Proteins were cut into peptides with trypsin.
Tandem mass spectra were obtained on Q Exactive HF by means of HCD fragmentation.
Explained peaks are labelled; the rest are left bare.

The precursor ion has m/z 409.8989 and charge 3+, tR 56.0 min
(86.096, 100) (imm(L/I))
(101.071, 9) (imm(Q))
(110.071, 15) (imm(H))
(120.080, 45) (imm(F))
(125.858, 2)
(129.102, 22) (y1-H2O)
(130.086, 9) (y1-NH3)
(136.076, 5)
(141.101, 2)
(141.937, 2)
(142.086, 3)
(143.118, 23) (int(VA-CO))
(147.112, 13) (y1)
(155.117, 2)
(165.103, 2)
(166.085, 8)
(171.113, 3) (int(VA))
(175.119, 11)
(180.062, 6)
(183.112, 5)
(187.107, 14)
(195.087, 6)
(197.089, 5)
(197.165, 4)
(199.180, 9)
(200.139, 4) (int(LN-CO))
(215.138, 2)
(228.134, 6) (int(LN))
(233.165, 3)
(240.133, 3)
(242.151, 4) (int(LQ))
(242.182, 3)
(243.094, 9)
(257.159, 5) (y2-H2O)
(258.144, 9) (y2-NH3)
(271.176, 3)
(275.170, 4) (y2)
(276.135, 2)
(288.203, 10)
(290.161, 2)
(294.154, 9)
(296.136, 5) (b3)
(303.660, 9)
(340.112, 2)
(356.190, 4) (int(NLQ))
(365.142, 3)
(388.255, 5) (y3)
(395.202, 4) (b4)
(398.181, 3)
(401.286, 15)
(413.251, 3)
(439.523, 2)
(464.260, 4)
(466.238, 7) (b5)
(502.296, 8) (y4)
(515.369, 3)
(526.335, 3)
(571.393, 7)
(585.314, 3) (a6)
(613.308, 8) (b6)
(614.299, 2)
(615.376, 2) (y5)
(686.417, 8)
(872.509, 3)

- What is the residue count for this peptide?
  Number of residues: 11.

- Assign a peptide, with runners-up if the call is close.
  {"GTHVAFLNLQK": "firm, 99%"}